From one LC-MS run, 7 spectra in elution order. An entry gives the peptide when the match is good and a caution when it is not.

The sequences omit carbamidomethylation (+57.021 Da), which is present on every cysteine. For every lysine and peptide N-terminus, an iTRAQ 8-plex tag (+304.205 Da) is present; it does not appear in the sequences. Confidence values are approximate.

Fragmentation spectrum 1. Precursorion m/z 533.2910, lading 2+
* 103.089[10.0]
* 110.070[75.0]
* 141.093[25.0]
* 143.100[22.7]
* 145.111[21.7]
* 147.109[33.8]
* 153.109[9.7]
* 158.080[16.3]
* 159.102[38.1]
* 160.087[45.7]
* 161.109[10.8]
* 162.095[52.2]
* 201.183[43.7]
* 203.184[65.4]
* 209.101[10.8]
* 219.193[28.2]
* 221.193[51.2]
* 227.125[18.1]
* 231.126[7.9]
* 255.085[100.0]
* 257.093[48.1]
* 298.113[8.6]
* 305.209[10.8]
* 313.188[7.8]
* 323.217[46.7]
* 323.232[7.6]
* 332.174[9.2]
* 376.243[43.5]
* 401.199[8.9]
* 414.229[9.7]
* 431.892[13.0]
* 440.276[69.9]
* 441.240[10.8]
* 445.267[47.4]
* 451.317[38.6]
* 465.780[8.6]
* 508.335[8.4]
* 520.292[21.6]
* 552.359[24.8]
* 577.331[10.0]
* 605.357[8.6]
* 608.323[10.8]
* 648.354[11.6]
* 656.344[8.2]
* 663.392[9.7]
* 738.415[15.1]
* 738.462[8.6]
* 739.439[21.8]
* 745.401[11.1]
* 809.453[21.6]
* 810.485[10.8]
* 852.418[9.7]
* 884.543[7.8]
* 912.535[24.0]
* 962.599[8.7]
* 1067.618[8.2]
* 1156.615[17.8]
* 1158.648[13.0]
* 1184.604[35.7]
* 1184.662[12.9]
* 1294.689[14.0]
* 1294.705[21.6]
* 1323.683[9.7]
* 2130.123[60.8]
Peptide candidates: unknown

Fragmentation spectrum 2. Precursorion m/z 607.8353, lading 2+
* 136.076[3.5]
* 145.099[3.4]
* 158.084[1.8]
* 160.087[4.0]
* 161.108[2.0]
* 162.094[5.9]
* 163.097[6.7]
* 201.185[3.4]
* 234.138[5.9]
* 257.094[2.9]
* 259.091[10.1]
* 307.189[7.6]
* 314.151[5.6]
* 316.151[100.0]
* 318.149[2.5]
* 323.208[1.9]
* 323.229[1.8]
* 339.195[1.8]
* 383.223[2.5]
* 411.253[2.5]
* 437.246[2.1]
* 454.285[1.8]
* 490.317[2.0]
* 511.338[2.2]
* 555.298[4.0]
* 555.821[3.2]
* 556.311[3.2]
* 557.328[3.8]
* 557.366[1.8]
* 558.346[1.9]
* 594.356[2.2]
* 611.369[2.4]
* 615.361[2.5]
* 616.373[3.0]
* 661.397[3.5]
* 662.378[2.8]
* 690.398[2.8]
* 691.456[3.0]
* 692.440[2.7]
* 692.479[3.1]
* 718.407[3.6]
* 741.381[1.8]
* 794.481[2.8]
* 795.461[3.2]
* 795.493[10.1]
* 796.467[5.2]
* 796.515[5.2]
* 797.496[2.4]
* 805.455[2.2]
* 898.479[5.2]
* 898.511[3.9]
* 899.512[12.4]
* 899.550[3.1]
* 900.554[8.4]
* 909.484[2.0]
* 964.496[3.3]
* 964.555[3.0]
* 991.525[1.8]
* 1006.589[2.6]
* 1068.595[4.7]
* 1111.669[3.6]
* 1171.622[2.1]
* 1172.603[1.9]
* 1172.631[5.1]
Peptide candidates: no reliable match

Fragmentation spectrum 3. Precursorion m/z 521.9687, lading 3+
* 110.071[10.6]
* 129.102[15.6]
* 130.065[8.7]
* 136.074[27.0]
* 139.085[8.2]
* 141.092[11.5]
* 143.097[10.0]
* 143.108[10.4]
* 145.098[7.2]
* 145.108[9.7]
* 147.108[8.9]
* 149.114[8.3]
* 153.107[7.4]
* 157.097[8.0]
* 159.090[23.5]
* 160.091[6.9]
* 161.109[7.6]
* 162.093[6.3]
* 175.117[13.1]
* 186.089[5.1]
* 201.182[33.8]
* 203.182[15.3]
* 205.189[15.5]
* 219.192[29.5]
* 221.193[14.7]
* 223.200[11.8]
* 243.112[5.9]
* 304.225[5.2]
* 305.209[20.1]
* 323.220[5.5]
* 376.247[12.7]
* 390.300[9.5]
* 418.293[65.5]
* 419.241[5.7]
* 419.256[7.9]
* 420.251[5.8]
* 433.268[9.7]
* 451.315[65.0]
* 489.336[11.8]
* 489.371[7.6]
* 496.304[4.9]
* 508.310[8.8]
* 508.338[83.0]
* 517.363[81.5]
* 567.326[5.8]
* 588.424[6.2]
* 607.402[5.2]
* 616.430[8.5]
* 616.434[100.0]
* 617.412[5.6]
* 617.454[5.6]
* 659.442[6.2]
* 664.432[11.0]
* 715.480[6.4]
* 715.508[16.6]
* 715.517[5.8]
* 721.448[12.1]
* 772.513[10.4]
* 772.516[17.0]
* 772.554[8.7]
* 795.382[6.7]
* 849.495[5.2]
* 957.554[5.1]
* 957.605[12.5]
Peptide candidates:
#1 IVVRGADRMSR (unlikely, 30%)
Explained peaks:
175.117,y1
418.293,b1
517.363,b2
616.434,b3
772.516,b4
508.310,b7++
390.300,a1
489.371,a2
588.424,a3
305.209,whole tag

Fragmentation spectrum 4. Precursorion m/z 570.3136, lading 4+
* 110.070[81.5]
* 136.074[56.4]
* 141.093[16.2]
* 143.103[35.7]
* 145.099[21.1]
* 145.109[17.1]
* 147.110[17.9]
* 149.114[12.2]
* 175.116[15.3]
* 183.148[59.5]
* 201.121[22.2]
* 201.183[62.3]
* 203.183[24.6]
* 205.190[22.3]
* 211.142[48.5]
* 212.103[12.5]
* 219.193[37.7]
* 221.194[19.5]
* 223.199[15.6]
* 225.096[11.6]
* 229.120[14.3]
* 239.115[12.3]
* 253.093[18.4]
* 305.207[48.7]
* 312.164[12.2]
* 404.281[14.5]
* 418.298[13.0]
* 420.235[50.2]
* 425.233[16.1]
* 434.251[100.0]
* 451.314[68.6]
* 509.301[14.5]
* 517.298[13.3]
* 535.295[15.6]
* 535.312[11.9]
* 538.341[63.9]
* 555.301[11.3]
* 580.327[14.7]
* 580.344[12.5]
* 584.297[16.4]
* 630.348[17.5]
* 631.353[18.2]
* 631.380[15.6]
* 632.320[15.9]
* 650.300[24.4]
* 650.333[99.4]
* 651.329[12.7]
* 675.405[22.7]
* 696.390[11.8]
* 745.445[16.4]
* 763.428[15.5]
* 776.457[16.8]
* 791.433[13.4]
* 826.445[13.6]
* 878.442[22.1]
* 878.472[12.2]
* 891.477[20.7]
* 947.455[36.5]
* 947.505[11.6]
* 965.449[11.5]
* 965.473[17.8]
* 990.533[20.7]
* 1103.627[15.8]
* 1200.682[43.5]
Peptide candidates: not identified

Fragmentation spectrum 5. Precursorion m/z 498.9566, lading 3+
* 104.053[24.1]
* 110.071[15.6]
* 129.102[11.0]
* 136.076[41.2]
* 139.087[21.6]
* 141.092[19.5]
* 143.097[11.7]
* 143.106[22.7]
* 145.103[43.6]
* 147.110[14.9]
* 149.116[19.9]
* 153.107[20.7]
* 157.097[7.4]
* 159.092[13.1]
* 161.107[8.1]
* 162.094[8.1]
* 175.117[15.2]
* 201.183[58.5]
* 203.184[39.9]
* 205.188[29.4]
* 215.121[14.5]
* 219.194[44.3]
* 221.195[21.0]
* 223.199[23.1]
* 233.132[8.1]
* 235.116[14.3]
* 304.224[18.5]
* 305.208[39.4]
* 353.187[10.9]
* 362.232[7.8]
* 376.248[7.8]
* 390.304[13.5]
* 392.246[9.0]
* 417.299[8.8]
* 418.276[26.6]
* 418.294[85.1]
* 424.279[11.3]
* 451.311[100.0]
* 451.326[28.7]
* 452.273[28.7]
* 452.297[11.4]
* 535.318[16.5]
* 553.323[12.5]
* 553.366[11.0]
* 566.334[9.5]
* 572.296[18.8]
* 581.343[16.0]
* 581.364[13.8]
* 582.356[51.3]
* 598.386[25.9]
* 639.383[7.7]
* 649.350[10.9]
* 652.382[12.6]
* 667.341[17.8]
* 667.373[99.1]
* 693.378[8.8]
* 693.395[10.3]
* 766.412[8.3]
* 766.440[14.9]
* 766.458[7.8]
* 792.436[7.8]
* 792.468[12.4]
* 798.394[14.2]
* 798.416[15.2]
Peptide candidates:
#1 IYANMFK (likely, 70%)
Explained peaks:
451.311,y1
598.386,y2
418.294,b1
581.364,b2
766.440,b4
390.304,a1
553.366,a2
104.053,imm. M
136.076,imm. Y

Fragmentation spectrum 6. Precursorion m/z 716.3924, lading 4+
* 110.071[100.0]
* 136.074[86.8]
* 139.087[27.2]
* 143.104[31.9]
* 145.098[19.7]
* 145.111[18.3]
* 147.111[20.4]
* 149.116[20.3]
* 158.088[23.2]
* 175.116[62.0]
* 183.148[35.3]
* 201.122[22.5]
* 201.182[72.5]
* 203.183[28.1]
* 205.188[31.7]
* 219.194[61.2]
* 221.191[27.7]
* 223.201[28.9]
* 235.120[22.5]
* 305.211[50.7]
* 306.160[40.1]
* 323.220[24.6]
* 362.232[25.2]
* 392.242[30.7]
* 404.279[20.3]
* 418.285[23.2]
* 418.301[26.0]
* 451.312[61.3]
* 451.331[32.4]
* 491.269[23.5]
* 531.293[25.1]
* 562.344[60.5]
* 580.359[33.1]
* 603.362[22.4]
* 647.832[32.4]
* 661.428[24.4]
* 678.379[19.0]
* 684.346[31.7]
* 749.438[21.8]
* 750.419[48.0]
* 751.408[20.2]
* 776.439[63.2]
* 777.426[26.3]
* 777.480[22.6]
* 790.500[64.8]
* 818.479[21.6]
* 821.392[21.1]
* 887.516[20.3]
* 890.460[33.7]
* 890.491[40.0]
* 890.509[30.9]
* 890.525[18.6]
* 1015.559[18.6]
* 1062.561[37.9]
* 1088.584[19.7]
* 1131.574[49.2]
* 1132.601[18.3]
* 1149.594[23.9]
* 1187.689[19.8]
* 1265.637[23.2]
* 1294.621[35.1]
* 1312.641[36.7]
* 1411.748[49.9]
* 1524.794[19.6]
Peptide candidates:
#1 YTDHLQSYVIYSLGQPLEK (probable, 90%)
Elemental formula: C118[13C]14H204N30[15N]2O38 | Precursor mass error: -0.7 ppm
Explained peaks:
451.312,y1
580.359,y2
790.500,y4
684.346,b3
1062.561,b6
1149.594,b7
1312.641,b8
1524.794,b10
562.344,y2-H2O
1131.574,b7-H2O
1294.621,b8-H2O
647.832,b8-H2O++
110.071,imm. H
136.074,imm. Y
305.211,whole tag

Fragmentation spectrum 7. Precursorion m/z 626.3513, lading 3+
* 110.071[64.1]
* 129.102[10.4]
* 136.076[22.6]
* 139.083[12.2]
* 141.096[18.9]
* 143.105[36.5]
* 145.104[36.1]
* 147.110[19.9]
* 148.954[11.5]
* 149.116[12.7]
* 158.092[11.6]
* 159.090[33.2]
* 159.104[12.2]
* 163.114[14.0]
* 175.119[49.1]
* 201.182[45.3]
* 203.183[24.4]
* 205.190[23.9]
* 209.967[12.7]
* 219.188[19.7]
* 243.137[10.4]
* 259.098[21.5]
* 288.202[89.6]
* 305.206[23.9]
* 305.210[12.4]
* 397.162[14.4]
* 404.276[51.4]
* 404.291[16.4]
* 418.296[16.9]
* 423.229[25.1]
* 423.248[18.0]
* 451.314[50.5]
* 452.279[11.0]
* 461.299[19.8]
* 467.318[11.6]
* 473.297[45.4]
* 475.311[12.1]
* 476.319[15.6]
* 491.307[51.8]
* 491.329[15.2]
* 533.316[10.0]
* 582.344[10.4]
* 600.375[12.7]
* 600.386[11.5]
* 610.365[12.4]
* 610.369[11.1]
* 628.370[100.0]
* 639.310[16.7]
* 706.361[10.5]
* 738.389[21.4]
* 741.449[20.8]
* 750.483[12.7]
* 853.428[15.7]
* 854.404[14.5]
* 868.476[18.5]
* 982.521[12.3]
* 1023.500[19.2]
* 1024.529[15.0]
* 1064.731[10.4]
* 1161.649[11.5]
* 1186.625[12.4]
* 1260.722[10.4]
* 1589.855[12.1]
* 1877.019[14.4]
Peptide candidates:
#1 VETLREEVLTDLR (likely, 70%)
Explained peaks:
175.119,y1
288.202,y2
423.248,y7++
404.276,b1
533.316,b2
452.279,b5++
1161.649,b7
1260.722,b8
1589.855,b11
158.092,y1-NH3
305.210,whole tag

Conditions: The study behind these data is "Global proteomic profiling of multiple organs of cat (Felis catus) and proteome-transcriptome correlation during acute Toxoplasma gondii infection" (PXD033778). Sample: Felis catus. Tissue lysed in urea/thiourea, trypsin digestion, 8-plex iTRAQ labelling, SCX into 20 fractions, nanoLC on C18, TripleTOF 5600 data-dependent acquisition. Peptides were produced with trypsin as the protease. These spectra were measured on TripleTOF 5600.